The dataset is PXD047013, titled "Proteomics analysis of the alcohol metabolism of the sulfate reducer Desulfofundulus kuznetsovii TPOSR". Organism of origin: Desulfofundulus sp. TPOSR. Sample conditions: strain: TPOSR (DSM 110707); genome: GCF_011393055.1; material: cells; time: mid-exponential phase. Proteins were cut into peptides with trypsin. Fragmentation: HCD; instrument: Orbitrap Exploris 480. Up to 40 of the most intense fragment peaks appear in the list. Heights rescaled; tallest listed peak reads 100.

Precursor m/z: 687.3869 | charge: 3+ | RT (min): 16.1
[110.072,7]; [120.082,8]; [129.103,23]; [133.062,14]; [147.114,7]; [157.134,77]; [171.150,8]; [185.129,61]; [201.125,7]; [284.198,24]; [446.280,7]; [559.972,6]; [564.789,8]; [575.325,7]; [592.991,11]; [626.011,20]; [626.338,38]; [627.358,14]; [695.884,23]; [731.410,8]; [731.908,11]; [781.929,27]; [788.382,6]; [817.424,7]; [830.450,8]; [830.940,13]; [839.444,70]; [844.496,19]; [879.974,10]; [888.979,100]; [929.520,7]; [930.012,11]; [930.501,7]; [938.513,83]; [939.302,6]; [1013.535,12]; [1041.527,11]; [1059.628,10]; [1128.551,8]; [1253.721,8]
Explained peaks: 888.979 [y17++] | 938.513 [y18++] | 157.134 [a2] | 839.444 [y16++] | 185.129 [b2] | 781.929 [y15++] | 284.198 [b3] | 695.884 [y13++] | 626.011 [y18+++] | 844.496 [y8] | 627.358 [y12++] | 830.940 [y16-NH3++] | 592.991 [y17+++] | 930.012 [y18-NH3++] | 731.908 [y14++ M+1] | 879.974 [y17-H2O++] | 1059.628 [y10] | 731.410 [y14++] | 830.450 [y16-H2O++] | 1253.721 [y12] | 575.325 [y5] | 446.280 [y4] | 110.072 [immonium H] | 929.520 [y18-H2O++] | 201.125 [TV internal]
Best candidate: AIVVDTAHGHSKGVLETVAR
Est. probability: 99%
Not ruled out: -
Formula: C89H150N28O28
Theoretical neutral mass: 2059.1174 Da
Precursor error: +10.4 ppm
Bond coverage: 11 of 19
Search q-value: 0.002
From protein: Inosine-5'-monophosphate dehydrogenase (guaB, A0A1M6CIL3)
Protein positions: 245-264
Observed mass: 2059.139 Da
Termini: one end was not made by the enzyme
Residues the ladder does not order: A1-I2, G9-H10, S11-K12, G13-L15, T17-R20